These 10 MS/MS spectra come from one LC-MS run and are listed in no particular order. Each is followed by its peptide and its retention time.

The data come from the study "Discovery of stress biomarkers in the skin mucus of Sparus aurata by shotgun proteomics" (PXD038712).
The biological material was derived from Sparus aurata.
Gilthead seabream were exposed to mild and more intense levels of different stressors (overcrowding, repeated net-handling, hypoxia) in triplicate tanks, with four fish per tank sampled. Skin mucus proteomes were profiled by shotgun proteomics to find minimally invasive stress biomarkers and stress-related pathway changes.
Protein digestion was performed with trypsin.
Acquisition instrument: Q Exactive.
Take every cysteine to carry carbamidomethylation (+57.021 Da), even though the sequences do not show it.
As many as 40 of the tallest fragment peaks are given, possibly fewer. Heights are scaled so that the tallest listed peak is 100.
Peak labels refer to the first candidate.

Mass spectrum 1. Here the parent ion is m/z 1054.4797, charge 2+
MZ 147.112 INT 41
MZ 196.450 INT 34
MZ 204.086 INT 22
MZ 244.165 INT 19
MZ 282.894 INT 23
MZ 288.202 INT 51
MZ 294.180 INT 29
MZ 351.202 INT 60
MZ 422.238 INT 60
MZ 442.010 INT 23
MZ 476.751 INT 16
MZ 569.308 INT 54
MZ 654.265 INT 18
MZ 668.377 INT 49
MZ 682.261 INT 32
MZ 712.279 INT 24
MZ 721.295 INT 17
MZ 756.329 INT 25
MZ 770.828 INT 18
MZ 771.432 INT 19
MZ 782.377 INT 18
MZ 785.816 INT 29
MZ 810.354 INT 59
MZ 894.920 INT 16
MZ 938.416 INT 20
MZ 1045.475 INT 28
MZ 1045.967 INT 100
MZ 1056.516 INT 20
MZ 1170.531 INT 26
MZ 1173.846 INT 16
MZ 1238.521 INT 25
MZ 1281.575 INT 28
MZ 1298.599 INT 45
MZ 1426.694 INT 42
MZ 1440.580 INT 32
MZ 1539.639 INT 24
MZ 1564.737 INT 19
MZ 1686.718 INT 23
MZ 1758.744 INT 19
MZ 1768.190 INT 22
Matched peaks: 147.112 is y(1) | 294.180 is y(2) | 351.202 is y(3) | 422.238 is y(4) | 569.308 is y(5) | 668.377 is y(6) | 1170.531 is y(11) | 1298.599 is y(12) | 1426.694 is y(13) | 782.377 is y(14)++ | 682.261 is b(5) | 810.354 is b(6) | 938.416 is b(7) | 1238.521 is b(10) | 1440.580 is b(12) | 1539.639 is b(13) | 1686.718 is b(14) | 1281.575 is y(12)-NH3 | 894.920 is y(16)-NH3++ | 712.279 is b(12)-NH3++ | 654.265 is a(5) | 1045.475 is precursor-H2O++ | 1045.967 is precursor-NH3++
Best hit: [+42.0106]-MEQNHKQDGQSDVFAGFK
Reliability: firm
RT (min): 82.8

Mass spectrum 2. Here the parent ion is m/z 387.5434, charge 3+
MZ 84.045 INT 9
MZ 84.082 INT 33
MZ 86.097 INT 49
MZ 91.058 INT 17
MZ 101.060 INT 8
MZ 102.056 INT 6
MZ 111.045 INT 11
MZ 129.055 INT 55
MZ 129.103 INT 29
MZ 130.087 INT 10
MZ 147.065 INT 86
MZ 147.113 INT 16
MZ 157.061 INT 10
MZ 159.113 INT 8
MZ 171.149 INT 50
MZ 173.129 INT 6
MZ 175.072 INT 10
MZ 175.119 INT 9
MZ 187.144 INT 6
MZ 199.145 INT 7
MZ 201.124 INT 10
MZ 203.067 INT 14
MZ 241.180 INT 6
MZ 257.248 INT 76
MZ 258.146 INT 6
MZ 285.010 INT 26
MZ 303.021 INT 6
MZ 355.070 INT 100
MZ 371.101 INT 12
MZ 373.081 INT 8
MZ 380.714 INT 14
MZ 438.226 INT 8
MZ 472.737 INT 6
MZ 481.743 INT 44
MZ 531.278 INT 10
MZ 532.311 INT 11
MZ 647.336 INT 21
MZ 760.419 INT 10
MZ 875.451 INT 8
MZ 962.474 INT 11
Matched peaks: 147.113 is y(1) | 532.311 is y(4) | 647.336 is y(5) | 760.419 is y(6) | 380.714 is y(6)++ | 875.451 is y(7) | 438.226 is y(7)++ | 962.474 is y(8) | 481.743 is y(8)++ | 531.278 is y(9)++ | 199.145 is b(2) | 129.103 is y(1)-H2O | 130.087 is y(1)-NH3 | 258.146 is y(2)-H2O | 472.737 is y(8)-H2O++ | 171.149 is a(2) | 84.045 is immonium E-H2O | 84.082 is immonium K-NH3 | 86.097 is immonium L/I | 102.056 is immonium E
Best hit: VVSDLDKQEK
Reliability: firm
RT (min): 19.9

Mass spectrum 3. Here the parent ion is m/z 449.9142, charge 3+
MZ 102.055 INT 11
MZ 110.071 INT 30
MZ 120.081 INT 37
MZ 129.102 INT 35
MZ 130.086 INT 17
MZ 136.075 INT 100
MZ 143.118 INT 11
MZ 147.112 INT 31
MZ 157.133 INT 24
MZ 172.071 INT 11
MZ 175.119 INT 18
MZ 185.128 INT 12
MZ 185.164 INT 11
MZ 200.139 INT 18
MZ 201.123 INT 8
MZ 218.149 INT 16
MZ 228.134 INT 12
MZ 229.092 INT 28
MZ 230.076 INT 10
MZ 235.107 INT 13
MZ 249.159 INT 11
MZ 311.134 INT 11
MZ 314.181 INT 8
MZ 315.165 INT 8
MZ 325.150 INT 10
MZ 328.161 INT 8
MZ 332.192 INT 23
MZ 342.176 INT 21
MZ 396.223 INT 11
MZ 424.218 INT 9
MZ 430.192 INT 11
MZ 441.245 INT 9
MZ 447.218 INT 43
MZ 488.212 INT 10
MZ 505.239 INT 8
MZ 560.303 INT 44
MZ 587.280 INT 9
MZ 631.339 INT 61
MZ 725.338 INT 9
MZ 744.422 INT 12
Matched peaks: 147.112 is y(1) | 218.149 is y(2) | 332.192 is y(3) | 447.218 is y(4) | 560.303 is y(5) | 631.339 is y(6) | 744.422 is y(7) | 328.161 is b(4) | 441.245 is b(5) | 129.102 is y(1)-H2O | 130.086 is y(1)-NH3 | 200.139 is y(2)-H2O | 201.123 is y(2)-NH3 | 314.181 is y(3)-H2O | 315.165 is y(3)-NH3 | 430.192 is y(4)-NH3 | 311.134 is b(4)-NH3 | 424.218 is b(5)-NH3 | 587.280 is b(6)-NH3 | 157.133 is internal LA-CO | 172.071 is internal NG | 185.128 is internal LA | 228.134 is internal GGI | 229.092 is internal NGG | 230.076 is internal DN | 342.176 is internal NGGI | 136.075 is immonium Y
Best hit: VNGGIYLAIDNAK
Reliability: firm
RT (min): 83.9

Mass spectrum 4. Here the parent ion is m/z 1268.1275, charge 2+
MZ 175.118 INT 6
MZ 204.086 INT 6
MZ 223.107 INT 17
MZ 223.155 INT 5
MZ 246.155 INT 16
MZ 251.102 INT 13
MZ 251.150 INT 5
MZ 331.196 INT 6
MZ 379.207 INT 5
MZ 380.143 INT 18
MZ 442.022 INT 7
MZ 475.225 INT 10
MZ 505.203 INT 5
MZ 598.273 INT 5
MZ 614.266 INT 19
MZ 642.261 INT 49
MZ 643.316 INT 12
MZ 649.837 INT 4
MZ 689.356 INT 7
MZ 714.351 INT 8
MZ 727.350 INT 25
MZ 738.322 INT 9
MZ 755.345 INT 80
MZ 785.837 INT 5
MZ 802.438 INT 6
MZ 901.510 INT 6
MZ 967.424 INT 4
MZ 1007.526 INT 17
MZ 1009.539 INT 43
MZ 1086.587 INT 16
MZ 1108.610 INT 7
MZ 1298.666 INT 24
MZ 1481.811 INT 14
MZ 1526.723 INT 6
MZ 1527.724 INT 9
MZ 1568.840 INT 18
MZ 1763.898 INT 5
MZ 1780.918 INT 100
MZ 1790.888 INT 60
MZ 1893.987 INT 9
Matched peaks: 175.118 is y(1) | 246.155 is y(2) | 475.225 is y(4) | 643.316 is y(6) | 714.351 is y(7) | 1009.539 is y(10) | 1108.610 is y(11) | 1481.811 is y(14) | 1568.840 is y(15) | 1780.918 is y(17) | 1893.987 is y(18) | 505.203 is b(4) | 642.261 is b(5) | 755.345 is b(6) | 967.424 is b(8) | 1526.723 is b(13) | 1763.898 is y(17)-NH3 | 1007.526 is y(19)-NH3++ | 738.322 is b(6)-NH3 | 614.266 is a(5) | 727.350 is a(6) | 223.155 is internal HI-CO | 251.150 is internal HI | 379.207 is internal QHI | 1527.724 is b(13) 13C
Best hit: FNDQHIPDSPYLVPVVAPANDAR
Reliability: good
RT (min): 112.7

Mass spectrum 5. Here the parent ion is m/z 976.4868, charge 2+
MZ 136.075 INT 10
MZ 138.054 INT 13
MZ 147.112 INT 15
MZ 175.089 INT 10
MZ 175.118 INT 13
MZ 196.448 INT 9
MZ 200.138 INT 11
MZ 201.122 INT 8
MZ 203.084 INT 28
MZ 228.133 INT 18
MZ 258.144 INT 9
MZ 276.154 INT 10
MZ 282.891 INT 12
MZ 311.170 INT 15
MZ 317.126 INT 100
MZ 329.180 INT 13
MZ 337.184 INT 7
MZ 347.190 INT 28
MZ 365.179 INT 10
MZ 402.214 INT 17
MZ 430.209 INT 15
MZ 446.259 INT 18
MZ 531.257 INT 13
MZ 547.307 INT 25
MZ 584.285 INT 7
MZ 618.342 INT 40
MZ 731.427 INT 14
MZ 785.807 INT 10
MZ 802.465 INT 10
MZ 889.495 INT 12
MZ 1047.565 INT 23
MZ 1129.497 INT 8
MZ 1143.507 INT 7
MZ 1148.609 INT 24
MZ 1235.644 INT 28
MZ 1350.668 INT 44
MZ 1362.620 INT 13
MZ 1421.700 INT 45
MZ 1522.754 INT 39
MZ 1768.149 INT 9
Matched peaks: 147.112 is y(1) | 276.154 is y(2) | 347.190 is y(3) | 446.259 is y(4) | 547.307 is y(5) | 618.342 is y(6) | 731.427 is y(7) | 802.465 is y(8) | 889.495 is y(9) | 1047.565 is y(11) | 1148.609 is y(12) | 1235.644 is y(13) | 1350.668 is y(14) | 1421.700 is y(15) | 1522.754 is y(16) | 203.084 is b(2) | 317.126 is b(3) | 430.209 is b(4) | 531.257 is b(5) | 258.144 is y(2)-H2O | 329.180 is y(3)-H2O | 584.285 is b(6)-H2O | 175.089 is a(2) | 402.214 is a(4) | 200.138 is internal NL-CO | 201.122 is internal TV | 228.133 is internal NL
Best hit: MANLTADSTASSAIATVAEK
Reliability: firm
RT (min): 94.1

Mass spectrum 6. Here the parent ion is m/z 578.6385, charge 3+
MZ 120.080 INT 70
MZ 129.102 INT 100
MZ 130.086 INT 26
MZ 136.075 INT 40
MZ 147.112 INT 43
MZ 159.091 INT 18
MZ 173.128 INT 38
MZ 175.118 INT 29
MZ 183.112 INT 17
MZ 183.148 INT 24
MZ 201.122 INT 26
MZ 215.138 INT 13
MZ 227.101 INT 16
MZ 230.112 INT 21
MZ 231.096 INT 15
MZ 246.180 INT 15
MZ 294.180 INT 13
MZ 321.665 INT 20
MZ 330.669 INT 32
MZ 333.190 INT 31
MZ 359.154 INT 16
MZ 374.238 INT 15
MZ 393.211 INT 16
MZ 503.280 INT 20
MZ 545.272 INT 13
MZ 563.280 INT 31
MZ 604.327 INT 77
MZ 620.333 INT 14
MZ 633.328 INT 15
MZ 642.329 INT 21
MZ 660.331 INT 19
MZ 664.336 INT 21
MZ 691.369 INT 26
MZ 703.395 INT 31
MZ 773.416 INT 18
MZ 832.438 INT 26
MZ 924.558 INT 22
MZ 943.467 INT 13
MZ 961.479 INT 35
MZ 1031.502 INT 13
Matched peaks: 147.112 is y(1) | 246.180 is y(2) | 374.238 is y(3) | 503.280 is y(4) | 604.327 is y(5) | 703.395 is y(6) | 832.438 is y(7) | 961.479 is y(8) | 333.190 is b(3) | 563.280 is b(5) | 660.331 is b(6) | 330.669 is b(6)++ | 773.416 is b(7) | 1031.502 is b(9) | 129.102 is y(1)-H2O | 130.086 is y(1)-NH3 | 943.467 is y(8)-H2O | 545.272 is b(5)-H2O | 321.665 is b(6)-H2O++ | 173.128 is internal VT-CO | 183.112 is internal VT-H2O | 201.122 is internal VT | 227.101 is internal EP | 231.096 is internal TE | 359.154 is internal TEQ | 120.080 is immonium F
Best hit: FKGTEPIEEVTEQVK
Reliability: firm
RT (min): 76.8

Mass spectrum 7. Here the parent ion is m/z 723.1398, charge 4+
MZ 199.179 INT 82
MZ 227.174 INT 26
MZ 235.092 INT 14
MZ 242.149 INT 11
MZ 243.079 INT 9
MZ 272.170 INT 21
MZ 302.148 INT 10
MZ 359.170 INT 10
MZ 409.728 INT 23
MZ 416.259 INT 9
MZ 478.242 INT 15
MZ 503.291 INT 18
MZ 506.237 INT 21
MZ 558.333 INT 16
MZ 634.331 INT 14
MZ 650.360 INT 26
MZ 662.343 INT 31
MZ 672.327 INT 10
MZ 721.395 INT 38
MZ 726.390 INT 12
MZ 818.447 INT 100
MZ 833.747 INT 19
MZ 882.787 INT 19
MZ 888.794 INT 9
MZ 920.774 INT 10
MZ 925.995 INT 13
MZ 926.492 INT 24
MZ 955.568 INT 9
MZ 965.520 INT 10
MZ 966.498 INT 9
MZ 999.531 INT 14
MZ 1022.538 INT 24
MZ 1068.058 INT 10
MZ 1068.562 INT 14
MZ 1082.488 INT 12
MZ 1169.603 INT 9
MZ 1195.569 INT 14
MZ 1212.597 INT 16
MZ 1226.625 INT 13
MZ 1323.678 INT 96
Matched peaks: 416.259 is y(4) | 503.291 is y(5) | 650.360 is y(6) | 721.395 is y(7) | 818.447 is y(8) | 409.728 is y(8)++ | 965.520 is y(9) | 1022.538 is y(10) | 1169.603 is y(11) | 1226.625 is y(12) | 1323.678 is y(13) | 662.343 is y(13)++ | 726.390 is y(14)++ | 925.995 is y(19)++ | 999.531 is y(20)++ | 1068.058 is y(21)++ | 227.174 is b(2) | 199.179 is a(2) | 242.149 is internal LQ | 302.148 is internal PGF | 359.170 is internal PGFG | 506.237 is internal PGFGF | 926.492 is y(19)++ 13C | 1068.562 is y(21)++ 13C
Best hit: LLQEGTLHFTGGALKPGFGFPAFSGIAR
Reliability: firm
RT (min): 146.6

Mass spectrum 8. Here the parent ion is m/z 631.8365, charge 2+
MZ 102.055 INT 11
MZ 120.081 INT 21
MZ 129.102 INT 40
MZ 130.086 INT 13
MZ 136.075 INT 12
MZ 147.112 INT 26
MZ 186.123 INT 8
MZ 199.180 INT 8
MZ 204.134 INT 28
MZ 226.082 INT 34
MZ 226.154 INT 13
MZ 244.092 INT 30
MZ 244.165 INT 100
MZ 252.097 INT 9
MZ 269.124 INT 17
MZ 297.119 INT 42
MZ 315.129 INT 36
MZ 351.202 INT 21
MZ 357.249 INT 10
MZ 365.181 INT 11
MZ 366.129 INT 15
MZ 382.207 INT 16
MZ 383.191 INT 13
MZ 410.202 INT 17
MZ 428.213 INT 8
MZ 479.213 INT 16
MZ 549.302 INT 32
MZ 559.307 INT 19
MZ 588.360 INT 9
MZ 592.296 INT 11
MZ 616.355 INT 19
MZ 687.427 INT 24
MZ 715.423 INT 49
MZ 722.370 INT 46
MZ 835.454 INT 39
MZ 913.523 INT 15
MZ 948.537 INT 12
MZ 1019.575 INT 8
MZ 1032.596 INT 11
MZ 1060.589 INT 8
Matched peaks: 147.112 is y(1) | 244.165 is y(2) | 357.249 is y(3) | 559.307 is y(5) | 722.370 is y(6) | 835.454 is y(7) | 948.537 is y(8) | 1019.575 is y(9) | 244.092 is b(2) | 315.129 is b(3) | 428.213 is b(4) | 129.102 is y(1)-H2O | 130.086 is y(1)-NH3 | 226.154 is y(2)-H2O | 226.082 is b(2)-H2O | 297.119 is b(3)-H2O | 410.202 is b(4)-H2O | 102.055 is a(1) | 366.129 is internal YSD | 479.213 is internal LYSD | 136.075 is immonium Y
Best hit: ENALLYSDIPK
Reliability: firm
Likely also present: RFVNVVPTFGK/2 at m/z 632.37, with 204.134 is y(2) | 351.202 is y(3) | 549.302 is y(5) | 616.355 is b(5) | 715.423 is b(6) | 913.523 is b(8) | 1060.589 is b(9)
RT (min): 83.8

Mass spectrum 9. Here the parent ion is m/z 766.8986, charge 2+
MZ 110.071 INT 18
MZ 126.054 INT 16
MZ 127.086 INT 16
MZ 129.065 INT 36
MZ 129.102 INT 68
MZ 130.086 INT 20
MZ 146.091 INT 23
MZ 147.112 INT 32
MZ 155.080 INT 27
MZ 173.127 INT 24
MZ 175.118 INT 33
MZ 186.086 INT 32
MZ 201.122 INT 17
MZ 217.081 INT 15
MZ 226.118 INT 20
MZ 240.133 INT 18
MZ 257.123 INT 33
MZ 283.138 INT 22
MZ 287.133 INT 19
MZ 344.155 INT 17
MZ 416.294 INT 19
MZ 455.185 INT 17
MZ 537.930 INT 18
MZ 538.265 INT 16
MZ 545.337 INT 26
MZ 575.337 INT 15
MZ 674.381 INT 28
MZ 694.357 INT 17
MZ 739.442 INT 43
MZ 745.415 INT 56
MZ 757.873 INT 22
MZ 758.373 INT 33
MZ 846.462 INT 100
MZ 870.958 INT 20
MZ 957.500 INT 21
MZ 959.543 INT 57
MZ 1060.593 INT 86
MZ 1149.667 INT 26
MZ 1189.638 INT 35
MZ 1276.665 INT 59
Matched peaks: 147.112 is y(1) | 416.294 is y(3) | 545.337 is y(4) | 674.381 is y(5) | 745.415 is y(6) | 846.462 is y(7) | 959.543 is y(8) | 1060.593 is y(9) | 1189.638 is y(10) | 1276.665 is y(11) | 129.065 is b(2) | 257.123 is b(3) | 344.155 is b(4) | 129.102 is y(1)-H2O | 130.086 is y(1)-NH3 | 694.357 is y(12)-NH3++ | 455.185 is b(5)-H2O | 186.086 is internal GQ | 217.081 is internal SE
Best hit: AGQSETLTAEELRK
Reliability: firm
RT (min): 31.5

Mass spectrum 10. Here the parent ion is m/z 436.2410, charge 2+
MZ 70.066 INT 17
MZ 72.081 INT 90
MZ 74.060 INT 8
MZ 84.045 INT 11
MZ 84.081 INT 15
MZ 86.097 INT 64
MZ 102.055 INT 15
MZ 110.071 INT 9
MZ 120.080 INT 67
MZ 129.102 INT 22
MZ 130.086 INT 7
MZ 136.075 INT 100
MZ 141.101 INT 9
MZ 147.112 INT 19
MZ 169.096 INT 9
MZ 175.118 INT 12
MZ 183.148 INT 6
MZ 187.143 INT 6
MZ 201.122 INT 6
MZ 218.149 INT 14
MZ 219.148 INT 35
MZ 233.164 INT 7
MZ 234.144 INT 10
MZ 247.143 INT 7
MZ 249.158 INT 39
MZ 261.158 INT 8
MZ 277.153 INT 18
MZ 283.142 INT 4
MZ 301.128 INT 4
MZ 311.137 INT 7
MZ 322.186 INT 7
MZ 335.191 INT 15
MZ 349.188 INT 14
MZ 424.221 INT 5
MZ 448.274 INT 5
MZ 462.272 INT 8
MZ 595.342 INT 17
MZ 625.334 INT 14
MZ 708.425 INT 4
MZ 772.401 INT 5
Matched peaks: 147.112 is y(1) | 218.149 is y(2) | 349.188 is y(3) | 462.272 is y(4) | 625.334 is y(5) | 772.401 is y(6) | 247.143 is b(2) | 129.102 is y(1)-H2O | 130.086 is y(1)-NH3 | 201.122 is y(2)-NH3 | 219.148 is a(2) | 249.158 is internal YL-CO | 277.153 is internal YL | 283.142 is internal FY-CO | 311.137 is internal FY | 424.221 is internal FYL | 72.081 is immonium V | 84.081 is immonium K-NH3 | 86.097 is immonium L/I | 120.080 is immonium F | 136.075 is immonium Y
Best hit: VFYLMAK
Reliability: firm
RT (min): 77.0